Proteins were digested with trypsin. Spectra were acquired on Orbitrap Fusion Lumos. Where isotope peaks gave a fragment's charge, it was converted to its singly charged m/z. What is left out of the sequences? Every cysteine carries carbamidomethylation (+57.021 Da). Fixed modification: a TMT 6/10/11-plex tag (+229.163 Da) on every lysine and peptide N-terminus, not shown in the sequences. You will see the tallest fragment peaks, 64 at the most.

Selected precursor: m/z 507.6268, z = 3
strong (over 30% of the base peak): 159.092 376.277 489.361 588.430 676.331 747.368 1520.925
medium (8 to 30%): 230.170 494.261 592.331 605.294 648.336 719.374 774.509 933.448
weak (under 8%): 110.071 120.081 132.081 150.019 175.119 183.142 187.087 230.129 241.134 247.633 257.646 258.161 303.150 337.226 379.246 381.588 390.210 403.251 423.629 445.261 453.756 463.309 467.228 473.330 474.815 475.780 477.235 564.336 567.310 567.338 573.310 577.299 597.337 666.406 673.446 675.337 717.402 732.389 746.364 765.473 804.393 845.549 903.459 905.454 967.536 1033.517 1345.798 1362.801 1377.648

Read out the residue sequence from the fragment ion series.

The precursor, m/z 507.6268 with charge state 3+, has neutral mass 1519.859 Da.

y series | from C-terminus | start H2O + H+ (19.018):
y1 376.277: +357.259 = K(+229.16)
y2 489.361: +113.084 = L/I
y3 588.430: +99.069 = V
y4 774.509: +186.079 = W
y5 845.549: +71.040 = A
From: last y ion; to: whole peptide (MH+); difference: 675.32 = an unread stretch

We read the b series from the N-terminus, starting from a proton (1.007):
b2 477.235: +476.228 = a gap consistent with C(+57.02) + S, after taking off the terminal +229.16
b3 605.294: +128.059 = Q
b4 676.331: +71.037 = A
b5 747.368: +71.037 = A
b6 933.448: +186.080 = W
The last b ion falls 569.41 short of MH+ minus water, which corresponds to an unread stretch

Putting the steps together: {476.228}QAAWVLK. This is not a full sequence. Any L could be I.

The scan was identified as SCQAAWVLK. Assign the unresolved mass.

(+229.16)-SC(+57.02) weighs 476.226, for the gap of 476.228.
The peptide's calculated mass is 1519.859 Da.

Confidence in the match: firm
Labelled peaks: {"159.09": "imm(W)", "230.17": "tag ion", "376.28": "y1", "379.25": "y4-NH3²⁺", "477.24": "b2", "489.36": "y2", "577.30": "a3", "588.43": "y3", "605.29": "b3", "648.34": "a4", "676.33": "b4", "719.37": "a5", "747.37": "b5", "774.51": "y4", "845.55": "y5", "905.45": "a6", "933.45": "b6"}